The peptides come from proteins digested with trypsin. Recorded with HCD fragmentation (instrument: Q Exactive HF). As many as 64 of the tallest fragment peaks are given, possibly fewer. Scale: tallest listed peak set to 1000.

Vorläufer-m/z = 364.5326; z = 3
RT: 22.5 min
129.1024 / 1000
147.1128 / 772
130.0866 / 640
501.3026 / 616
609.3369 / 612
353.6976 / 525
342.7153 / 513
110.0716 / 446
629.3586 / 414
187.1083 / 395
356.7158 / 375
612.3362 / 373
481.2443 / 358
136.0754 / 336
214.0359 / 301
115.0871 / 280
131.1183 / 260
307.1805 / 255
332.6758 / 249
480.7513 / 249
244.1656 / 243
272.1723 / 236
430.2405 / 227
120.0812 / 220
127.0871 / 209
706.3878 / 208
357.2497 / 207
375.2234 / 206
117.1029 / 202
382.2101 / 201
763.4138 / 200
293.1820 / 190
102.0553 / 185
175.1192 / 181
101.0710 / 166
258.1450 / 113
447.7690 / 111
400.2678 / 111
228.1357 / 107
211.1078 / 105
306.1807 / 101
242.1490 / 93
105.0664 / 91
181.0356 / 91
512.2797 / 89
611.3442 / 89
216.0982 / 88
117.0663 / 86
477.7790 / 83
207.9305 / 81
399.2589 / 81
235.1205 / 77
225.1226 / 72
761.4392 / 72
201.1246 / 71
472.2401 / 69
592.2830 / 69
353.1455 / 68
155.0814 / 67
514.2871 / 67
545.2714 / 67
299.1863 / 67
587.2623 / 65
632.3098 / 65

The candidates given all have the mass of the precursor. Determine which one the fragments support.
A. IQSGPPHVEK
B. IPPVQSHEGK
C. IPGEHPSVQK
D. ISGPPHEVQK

IQSGPPHVEK, choice A.

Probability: 99%
Fragment assignments: {"129.1024": "y(1)-H2O", "147.1128": "y(1)", "130.0866": "y(1)-NH3", "609.3369": "y(5)", "353.6976": "y(6) 2+", "110.0716": "H immonium", "481.2443": "y(9)-NH3 2+", "480.7513": "y(9)-H2O 2+", "706.3878": "y(6)", "375.2234": "y(3)", "382.2101": "y(7) 2+", "763.4138": "y(7)", "102.0553": "E immonium", "101.0710": "Q immonium", "258.1450": "y(2)-H2O", "242.1490": "b(2)", "512.2797": "y(4)", "225.1226": "b(2)-NH3"}